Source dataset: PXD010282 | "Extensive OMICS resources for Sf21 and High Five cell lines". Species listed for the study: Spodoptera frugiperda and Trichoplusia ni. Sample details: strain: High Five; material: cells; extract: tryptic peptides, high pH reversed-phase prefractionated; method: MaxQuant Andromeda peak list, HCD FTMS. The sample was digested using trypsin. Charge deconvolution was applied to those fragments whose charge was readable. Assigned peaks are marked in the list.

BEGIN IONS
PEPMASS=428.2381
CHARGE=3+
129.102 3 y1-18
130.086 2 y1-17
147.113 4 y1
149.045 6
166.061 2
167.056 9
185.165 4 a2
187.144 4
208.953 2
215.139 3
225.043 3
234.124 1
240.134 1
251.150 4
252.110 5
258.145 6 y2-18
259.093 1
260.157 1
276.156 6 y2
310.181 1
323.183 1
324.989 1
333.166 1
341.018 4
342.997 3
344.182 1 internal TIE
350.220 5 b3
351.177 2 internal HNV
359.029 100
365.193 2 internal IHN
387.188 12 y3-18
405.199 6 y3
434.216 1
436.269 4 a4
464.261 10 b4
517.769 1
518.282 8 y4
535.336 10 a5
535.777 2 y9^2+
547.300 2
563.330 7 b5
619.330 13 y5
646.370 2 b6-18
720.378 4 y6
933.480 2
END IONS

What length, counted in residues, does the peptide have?
The peptide has 11 residues.

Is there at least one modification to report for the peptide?
Modifications to report: none.

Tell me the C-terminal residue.
Lysine, written K.

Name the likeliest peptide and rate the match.
VIHNVTTIEEK [firm, 99%]

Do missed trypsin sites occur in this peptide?
None.

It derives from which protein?
Uncharacterized protein LOC113508942 isoform X1 (LOC113508942, A0A7E5X5Q3, Trichoplusia ni), residues 946 to 956.

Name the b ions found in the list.
b3, b4 and b5.

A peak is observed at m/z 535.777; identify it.
The ion y9^2+ gives the peak at m/z 535.777; it corresponds to the last 9 residues (HNVTTIEEK), charge 2+.